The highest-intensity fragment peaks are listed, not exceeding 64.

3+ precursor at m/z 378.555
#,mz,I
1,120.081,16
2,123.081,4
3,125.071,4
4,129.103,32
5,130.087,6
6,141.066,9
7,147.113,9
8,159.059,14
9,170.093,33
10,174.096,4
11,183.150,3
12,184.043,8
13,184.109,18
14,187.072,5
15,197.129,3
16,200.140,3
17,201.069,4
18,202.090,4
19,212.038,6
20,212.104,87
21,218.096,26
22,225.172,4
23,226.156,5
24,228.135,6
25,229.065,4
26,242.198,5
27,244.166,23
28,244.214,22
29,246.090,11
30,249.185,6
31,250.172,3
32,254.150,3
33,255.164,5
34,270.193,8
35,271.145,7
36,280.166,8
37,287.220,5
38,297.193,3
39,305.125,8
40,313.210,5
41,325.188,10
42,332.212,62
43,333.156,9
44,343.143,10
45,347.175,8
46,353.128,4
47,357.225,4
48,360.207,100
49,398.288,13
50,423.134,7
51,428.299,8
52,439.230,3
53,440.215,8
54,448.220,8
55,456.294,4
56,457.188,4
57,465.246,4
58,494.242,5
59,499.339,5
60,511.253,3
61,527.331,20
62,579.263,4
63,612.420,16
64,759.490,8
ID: RIKEIFCPK
Estimated probability: 99%
Monoisotopic mass: 1132.6427 Da | Share of listed intensity explained: 21% | Bond coverage: 7 of 8 | Species: Homo sapiens | Order taken from the database: R1-I2
Interpreted peaks:
y1: 147.113
y2: 244.166
y3: 347.175
y4: 494.242
b2: 270.193
b3: 398.288
b4: 527.331
y1-H2O: 129.103
y1-NH3: 130.087
y2-H2O: 226.156
b4-H2O++: 255.164
a2: 242.198
a4: 499.339
immonium F: 120.081

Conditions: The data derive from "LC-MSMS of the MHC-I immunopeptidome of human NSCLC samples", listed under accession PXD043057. The sample analysed here came from Homo sapiens. Recorded for this sample: material: lung tumor tissue; clinical group: non-small cell lung carcinoma; extract: MHC class I immunoprecipitation (W6/32), eluted peptides. Protease: none. The mass spectrometer used for acquisition was orbitrap.